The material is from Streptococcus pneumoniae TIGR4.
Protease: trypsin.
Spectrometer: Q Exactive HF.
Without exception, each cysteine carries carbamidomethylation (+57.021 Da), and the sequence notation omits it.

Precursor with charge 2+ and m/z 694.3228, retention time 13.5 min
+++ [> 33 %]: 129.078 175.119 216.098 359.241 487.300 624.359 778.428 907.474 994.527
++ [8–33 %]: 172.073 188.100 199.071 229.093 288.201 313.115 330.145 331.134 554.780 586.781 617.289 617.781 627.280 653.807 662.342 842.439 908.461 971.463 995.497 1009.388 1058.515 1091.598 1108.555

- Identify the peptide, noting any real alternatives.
  TNNSEM[+15.9949]AHQALR [firm]

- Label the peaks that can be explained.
  y1	175.119
y2	288.201
y3	359.241
y4	487.300
y5	624.359
y7	842.439
y8	971.463
y9	1058.515
y10 2+	586.781
b2	216.098
b3	330.145
y7-CH4SO	778.428
y8-CH4SO	907.474
y10-CH4SO	1108.555
y10-CH4SO 2+	554.780
b2-NH3	199.071
b3-NH3	313.115
a2	188.100
internal NN	229.093

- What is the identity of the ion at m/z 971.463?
  m/z 971.463 is assigned as y8, that is, the last 8 residues (EMAHQALR), charge 1+.

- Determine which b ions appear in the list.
  b2 and b3.